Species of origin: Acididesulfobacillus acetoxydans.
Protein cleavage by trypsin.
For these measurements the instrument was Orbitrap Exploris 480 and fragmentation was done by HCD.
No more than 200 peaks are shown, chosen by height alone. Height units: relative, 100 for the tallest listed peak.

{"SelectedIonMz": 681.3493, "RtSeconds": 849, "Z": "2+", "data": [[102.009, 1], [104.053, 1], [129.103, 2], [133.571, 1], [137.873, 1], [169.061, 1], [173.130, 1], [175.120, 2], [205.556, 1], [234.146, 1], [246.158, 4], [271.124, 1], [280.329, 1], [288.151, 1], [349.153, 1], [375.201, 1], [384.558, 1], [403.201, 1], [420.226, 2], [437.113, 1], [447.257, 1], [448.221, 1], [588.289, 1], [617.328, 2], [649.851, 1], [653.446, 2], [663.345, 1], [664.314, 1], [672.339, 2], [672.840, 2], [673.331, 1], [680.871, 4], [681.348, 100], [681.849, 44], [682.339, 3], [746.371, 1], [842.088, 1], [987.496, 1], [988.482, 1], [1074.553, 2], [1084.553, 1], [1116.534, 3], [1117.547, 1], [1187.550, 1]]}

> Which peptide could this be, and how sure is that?
MRTNLELEEAR
Reliability: 0.99

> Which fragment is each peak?
175.120 y1, 246.158 y2, 375.201 y3, 617.328 y5, 746.371 y6, 1074.553 y9, 288.151 b2, 987.496 b8, 1116.534 b9, 271.124 b2-NH3, 672.339 parent-H2O++, 672.840 parent-NH3++, 681.348 parent++, 104.053 M immonium, 681.849 parent++ 13C, 1117.547 b9 13C